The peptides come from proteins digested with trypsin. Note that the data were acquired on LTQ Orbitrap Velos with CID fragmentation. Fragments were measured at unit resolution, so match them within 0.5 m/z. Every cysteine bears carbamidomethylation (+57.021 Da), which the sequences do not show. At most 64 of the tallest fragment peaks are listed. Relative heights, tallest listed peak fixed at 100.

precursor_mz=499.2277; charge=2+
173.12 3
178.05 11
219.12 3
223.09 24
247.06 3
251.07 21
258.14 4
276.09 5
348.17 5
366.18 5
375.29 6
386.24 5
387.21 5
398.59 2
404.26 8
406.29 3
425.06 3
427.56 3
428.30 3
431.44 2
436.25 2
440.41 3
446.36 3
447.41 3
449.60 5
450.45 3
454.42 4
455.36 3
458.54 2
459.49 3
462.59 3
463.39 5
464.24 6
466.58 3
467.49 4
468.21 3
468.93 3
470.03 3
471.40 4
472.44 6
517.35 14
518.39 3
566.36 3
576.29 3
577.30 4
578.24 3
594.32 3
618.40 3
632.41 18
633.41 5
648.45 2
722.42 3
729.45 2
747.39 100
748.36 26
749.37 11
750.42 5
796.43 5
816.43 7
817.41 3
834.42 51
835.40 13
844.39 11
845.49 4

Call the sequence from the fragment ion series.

The neutral mass of the precursor (m/z 499.2277, 2+) is 996.441 Da.

y series (read from the C-terminus; start 19.018, water plus a proton):
y(n) 404.26: +385.24 = a gap, not read here
y(n) 517.35: +113.09 = L/I
y(n) 632.41: +115.06 = D
y(n) 747.39: +114.98 = D
y(n) 834.42: +87.03 = S
What is left from the last y ion to MH+: 163.03 = Y

b ions in order from the N-terminus, measured from a proton (1.007):
b2 251.07: +250.06 = perhaps H + L/I, or S + Y (order unknown)
b3 366.18: +115.11 = D
b5 594.32: +228.14 = perhaps D + L/I, or E + V, or M + P, or N + N (order unknown)
b6 722.42: +128.10 = K/Q
Remainder from the last b ion to MH+ minus water: 257.02 = perhaps A + W, or C(+57.02) + P, or E + K/Q, or R + T (order unknown)

Combined: YSDDL(K/Q)(257.02 Da). These steps give only the mass of each gap. L is written for L/I.

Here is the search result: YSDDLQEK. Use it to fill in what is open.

257.02 Da is EK, whose residues add up to 257.138.
Its calculated mass is 996.440 Da, and the precursor gives 996.441.

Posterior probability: 99%
Labelled peaks: 223.09 a2, 251.07 b2, 258.14 y2-H2O, 348.17 b3-H2O, 366.18 b3, 386.24 y3-H2O, 387.21 y3-NH3, 404.26 y3, 517.35 y4, 518.39 y4 M+1, 576.29 b5-H2O, 594.32 b5, 632.41 y5, 633.41 y5 M+1, 722.42 b6, 729.45 y6-H2O, 747.39 y6, 748.36 y6 M+1, 816.43 y7-H2O, 834.42 y7, 835.40 y7 M+1